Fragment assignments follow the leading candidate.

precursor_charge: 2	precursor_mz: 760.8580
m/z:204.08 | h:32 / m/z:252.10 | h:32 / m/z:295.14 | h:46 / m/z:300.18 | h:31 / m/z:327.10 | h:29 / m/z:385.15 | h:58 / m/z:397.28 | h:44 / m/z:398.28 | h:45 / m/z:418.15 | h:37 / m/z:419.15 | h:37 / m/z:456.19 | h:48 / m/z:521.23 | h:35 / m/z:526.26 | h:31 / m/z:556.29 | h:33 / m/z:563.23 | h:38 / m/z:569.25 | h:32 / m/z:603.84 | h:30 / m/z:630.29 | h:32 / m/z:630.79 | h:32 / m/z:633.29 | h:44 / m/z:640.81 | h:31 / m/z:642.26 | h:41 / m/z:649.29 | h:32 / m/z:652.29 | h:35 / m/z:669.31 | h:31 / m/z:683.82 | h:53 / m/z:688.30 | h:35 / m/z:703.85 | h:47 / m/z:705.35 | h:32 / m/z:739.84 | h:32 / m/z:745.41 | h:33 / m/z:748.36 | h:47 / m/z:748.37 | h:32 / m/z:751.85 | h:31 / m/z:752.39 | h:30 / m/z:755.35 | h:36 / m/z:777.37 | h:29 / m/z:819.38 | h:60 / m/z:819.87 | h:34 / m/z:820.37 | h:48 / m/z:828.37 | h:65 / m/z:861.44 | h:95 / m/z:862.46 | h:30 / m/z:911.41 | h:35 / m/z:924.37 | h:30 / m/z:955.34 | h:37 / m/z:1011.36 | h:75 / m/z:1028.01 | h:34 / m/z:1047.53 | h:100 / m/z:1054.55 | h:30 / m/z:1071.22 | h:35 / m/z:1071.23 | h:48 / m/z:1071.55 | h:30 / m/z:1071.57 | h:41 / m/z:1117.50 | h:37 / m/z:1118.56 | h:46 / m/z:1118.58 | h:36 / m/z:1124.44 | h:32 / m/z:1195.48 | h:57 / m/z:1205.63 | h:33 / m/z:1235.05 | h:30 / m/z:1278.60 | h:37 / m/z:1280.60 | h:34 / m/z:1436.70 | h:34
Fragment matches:
521.23: y4
649.29: y5 +Q
748.37: y6 +V
861.44: y7 +L
1047.53: y8 +W
1118.56: y9 +A
1278.60: y10 +C[+57.0215]
630.79: y10-H2O++
385.15: b3-H2O
456.19: b4-H2O
642.26: b5-H2O
755.35: b6-H2O
751.85: p-H2O++
418.15: int. C[+57.0215]AW
Matches:
1) ELC[+57.0215]AWLVQMENK, almost certain
PTMs: carbamidomethylation on C3 | Molecular formula: C66H105N17O20S2 | Precursor mass error: -9.8 ppm | Matched intensity: 26% | Cleavages seen: 7 of 11 | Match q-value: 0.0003 | Protein match: Nesprin-2 (SYNE2, Q8WXH0) | Organism: Homo sapiens | Precursor neutral mass: 1519.701 Da | Order not fixed by the main ion series: E1-L2, M9-K12

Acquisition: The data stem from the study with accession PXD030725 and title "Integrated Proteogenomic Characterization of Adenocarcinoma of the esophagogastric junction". Organism(s): Homo sapiens. Proteomic and phosphoproteomic profiling of esophagogastric junction adenocarcinoma tumors and paired normal adjacent tissues from patients. The design supports tumor versus normal adjacent tissue comparisons and comparison of proteomic subtypes among tumors. The digestion used trypsin. Data acquired on autoflex.